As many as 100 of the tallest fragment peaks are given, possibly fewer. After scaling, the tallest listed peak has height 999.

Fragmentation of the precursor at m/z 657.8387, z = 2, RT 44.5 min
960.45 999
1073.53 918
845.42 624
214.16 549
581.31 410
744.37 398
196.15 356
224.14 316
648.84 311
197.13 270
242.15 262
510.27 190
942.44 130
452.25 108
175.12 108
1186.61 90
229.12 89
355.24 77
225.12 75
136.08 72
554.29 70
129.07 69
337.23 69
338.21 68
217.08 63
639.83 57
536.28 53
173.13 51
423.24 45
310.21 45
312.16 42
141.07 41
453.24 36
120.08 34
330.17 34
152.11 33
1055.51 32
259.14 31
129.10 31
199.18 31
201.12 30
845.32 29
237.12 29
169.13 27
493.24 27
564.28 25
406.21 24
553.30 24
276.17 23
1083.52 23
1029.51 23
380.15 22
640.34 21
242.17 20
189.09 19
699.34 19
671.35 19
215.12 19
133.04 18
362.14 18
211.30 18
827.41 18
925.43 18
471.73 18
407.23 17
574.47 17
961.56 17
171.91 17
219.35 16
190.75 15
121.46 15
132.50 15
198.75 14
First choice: QLIDTYASFTR (99%)
Molecular formula: C59H91N15O19
Monoisotopic mass: 1313.6616 Da
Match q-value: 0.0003
Precursor neutral mass: 1313.663 Da
Residues the ladder does not order: none
Annotation: immonium F at 120.08 | immonium Y at 136.08 | y1 at 175.12 | internal-DT-CO at 189.09 | internal-ID-CO at 201.12 | a2 at 214.16 | internal-DT at 217.08 | b2-H2O at 224.14 | b2-NH3 at 225.12 | internal-ID at 229.12 | b2 at 242.15 | y2-NH3 at 259.14 | y2 at 276.17 | internal-IDT-H2O at 312.16 | internal-IDT at 330.17 | b3-H2O at 337.23 | b3-NH3 at 338.21 | b3 at 355.24 | internal-DTY-H2O at 362.14 | internal-DTY at 380.15 | y3-NH3 at 406.21 | y3 at 423.24 | b4-H2O at 452.25 | b4-NH3 at 453.24 | y8-H2O²⁺ at 471.73 | y4-NH3 at 493.24 | y4 at 510.27 | b5-H2O at 553.30 | b5-NH3 at 554.29 | y5-NH3 at 564.28 | y5 at 581.31 | precursor-H2O²⁺ at 648.84 | y6 at 744.37 | y7-H2O at 827.41 | y7 at 845.42 | y8-H2O at 942.44 | y8 at 960.45 | y9 at 1073.53 | y10 at 1186.61

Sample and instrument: The proteins had been digested by trypsin. The measurements used Orbitrap Exploris 480 as the mass spectrometer and HCD for fragmentation.